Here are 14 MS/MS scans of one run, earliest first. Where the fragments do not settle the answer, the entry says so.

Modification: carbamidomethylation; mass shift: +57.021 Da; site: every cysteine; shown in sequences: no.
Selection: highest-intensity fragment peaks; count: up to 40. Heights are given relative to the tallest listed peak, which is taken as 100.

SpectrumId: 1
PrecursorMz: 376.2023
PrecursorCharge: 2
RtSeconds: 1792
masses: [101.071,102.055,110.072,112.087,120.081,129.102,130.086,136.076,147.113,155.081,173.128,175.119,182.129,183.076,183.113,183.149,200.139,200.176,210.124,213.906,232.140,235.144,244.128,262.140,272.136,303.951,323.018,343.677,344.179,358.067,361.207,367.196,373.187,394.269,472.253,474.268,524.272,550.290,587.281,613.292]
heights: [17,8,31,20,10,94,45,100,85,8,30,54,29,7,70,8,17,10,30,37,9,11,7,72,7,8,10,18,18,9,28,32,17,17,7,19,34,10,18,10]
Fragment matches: -
Putative IDs: unassigned
Measured neutral mass: 750.390 Da

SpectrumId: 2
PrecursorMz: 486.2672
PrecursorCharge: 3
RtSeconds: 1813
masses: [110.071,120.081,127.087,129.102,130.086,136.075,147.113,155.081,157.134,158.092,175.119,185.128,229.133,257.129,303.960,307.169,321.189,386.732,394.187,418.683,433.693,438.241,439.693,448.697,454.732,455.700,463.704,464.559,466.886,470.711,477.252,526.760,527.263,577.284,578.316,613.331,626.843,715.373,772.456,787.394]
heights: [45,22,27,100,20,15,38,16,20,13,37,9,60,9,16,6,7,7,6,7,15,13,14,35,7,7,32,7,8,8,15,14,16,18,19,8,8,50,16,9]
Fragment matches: -
Putative IDs: unidentified
Measured neutral mass: 1455.780 Da

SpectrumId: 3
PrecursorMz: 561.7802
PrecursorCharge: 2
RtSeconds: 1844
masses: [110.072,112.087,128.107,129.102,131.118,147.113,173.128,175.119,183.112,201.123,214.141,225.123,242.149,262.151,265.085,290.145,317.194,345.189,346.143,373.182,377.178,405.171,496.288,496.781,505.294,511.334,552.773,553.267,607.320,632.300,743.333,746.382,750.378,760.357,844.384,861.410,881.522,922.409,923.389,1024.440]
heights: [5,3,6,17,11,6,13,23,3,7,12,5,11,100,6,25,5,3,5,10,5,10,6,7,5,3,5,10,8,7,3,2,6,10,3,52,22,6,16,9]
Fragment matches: -
Putative IDs: no confident match
Measured neutral mass: 1121.546 Da

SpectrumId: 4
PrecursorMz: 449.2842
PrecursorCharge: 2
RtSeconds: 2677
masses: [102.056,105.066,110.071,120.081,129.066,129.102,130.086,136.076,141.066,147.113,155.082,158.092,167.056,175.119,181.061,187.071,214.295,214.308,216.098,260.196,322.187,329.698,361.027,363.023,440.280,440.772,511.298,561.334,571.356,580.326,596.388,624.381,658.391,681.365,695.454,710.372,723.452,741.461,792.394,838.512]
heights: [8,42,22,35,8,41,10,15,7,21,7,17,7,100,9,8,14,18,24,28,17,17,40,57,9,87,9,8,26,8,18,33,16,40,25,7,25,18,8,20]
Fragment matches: 175.12 y1 +R | 571.36 y5 | 741.46 y7 +GI | 511.30 b5 | 624.38 b6 +I | 723.45 b7 +V | 158.09 y1-NH3 | 596.39 a6 | 695.45 a7 | 440.28 precursor-H2O++ | 440.77 precursor-NH3++
Putative IDs: {"RGIPSIVR": "very likely, 85%"}
PTMs: none | Precursor error: -1.9 ppm | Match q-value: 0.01 | Measured neutral mass: 896.554 Da

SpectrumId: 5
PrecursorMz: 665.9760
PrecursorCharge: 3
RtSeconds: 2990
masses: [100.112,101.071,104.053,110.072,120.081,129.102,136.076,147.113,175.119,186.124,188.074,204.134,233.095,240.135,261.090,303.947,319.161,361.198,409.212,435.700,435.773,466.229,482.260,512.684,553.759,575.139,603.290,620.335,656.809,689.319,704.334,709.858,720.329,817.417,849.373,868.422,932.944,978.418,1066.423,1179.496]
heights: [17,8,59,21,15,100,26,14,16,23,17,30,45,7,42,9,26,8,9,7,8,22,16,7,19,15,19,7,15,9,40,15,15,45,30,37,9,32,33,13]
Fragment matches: -
Putative IDs: unknown
Measured neutral mass: 1994.906 Da

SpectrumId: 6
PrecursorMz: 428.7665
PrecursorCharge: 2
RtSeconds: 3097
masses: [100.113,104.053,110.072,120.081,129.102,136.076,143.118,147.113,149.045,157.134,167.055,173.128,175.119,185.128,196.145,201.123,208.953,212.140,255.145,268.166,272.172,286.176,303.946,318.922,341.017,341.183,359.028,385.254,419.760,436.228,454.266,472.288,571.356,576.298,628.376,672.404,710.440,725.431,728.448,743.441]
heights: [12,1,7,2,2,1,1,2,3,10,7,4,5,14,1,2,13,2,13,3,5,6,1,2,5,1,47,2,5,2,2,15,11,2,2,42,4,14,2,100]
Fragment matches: 175.12 y1 +R | 272.17 y2 +P | 385.25 y3 +L | 472.29 y4 +S | 201.12 b2 +VT | 255.15 y2-NH3 | 454.27 b5-H2O | 173.13 a2 | 419.76 precursor-H2O++
Putative IDs: {"VTIASLPR": "long shot, 25%", "LADVVLAR": "long shot, 20%"}
Different peptides fit this precursor.
Measured neutral mass: 855.518 Da

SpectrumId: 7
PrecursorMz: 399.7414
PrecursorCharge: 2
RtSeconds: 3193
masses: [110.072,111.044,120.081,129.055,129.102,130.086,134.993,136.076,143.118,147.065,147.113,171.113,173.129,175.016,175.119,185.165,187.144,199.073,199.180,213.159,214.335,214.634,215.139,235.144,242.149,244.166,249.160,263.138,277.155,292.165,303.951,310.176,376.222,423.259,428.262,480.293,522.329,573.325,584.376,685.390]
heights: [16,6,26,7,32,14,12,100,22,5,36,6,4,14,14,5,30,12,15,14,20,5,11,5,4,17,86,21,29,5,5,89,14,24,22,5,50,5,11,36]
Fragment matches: -
Putative IDs: unassigned
Measured neutral mass: 797.468 Da

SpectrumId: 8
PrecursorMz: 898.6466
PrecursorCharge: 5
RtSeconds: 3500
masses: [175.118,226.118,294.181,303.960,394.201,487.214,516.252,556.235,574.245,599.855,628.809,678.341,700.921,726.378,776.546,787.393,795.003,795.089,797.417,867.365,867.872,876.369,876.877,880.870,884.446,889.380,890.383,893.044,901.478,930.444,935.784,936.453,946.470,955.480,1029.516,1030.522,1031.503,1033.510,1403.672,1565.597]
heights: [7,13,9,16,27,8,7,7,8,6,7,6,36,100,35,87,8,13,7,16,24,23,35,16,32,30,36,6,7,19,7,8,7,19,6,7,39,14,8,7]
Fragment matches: -
Putative IDs: no reliable match
Measured neutral mass: 4488.197 Da

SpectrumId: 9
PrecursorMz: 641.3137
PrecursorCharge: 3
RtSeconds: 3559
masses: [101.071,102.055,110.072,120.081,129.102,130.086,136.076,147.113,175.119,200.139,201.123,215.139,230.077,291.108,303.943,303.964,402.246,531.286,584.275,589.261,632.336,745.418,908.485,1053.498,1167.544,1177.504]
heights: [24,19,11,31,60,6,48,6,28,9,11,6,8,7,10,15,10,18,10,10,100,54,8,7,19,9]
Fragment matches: -
Putative IDs: no confident match
Measured neutral mass: 1920.919 Da

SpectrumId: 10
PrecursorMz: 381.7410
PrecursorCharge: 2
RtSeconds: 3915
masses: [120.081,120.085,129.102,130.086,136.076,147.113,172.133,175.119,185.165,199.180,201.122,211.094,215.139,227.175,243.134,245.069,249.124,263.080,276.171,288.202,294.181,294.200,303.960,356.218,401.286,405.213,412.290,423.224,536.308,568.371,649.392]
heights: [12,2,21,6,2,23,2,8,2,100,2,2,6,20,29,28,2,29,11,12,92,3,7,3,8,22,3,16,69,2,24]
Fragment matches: 147.11 y1 +K | 536.31 y5 | 649.39 y6 +L | 227.18 b2 +IL | 129.10 y1-H2O | 130.09 y1-NH3 | 199.18 a2 | 201.12 int. LS
Putative IDs: {"ILSSKSK": "long shot, 30%"}
Measured neutral mass: 761.467 Da

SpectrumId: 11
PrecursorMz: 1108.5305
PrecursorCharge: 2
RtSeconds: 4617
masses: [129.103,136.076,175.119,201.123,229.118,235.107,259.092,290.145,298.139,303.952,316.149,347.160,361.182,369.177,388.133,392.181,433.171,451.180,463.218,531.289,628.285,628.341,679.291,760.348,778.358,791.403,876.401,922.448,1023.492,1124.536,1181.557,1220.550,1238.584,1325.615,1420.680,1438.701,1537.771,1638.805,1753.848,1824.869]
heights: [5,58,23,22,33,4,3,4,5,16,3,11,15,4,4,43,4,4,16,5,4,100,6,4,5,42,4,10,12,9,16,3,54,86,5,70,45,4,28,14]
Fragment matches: -
Putative IDs: unassigned
Measured neutral mass: 2215.046 Da

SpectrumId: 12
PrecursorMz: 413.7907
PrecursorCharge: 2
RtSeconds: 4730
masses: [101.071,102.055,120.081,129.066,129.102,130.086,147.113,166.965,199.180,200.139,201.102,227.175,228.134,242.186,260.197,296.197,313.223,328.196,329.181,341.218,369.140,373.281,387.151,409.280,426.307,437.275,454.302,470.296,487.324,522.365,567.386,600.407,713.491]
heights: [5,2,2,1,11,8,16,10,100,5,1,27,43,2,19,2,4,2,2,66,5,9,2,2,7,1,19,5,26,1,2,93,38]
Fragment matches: -
Putative IDs: none found
Measured neutral mass: 825.567 Da

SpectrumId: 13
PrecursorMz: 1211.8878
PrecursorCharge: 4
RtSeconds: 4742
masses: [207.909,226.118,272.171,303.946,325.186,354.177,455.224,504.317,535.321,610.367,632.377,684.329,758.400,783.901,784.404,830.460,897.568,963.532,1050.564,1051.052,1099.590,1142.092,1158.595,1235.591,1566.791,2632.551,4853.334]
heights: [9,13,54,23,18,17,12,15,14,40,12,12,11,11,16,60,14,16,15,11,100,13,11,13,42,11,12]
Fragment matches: 610.37 y5 | 1566.79 b39+++
Putative IDs: {"TPPHIILHYCAFKTTWDWVILILTFYTAIM(+15.99)VPYNVSFKTK": "toss-up, 40%", "ASAPQQTPSPQAAPQPQQVAQPLPVQPPPLVQPQYQSPQQPLQPR picked at isotope +1": "long shot, 20%"}
Different peptides fit this precursor.
Measured neutral mass: 4843.522 Da

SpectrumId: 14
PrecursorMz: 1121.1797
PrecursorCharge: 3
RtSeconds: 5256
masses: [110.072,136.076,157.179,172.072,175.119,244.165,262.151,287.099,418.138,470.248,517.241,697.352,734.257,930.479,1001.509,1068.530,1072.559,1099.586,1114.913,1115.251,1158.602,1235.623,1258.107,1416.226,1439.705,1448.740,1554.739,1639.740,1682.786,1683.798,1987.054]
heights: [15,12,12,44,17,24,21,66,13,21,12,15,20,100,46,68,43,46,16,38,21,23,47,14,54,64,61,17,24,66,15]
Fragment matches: -
Putative IDs: not identified
Measured neutral mass: 3360.517 Da

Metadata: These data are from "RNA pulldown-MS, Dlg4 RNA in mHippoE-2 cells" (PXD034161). Sampled organism(s): Mus musculus. The study seeks RNA-binding proteins that prefer m6A-modified RNA, using a biotinylated RNA bait from a known m6A site in the Dlg4 (PSD-95) mRNA 3'-UTR. Lysates of a mouse hippocampal cell line were pulled down with m6A-RNA, unmodified A-RNA or no RNA, and the eluates were compared by proteomics. Proteins were proteolysed with trypsin. Mass spectrometer: Q Exactive HF.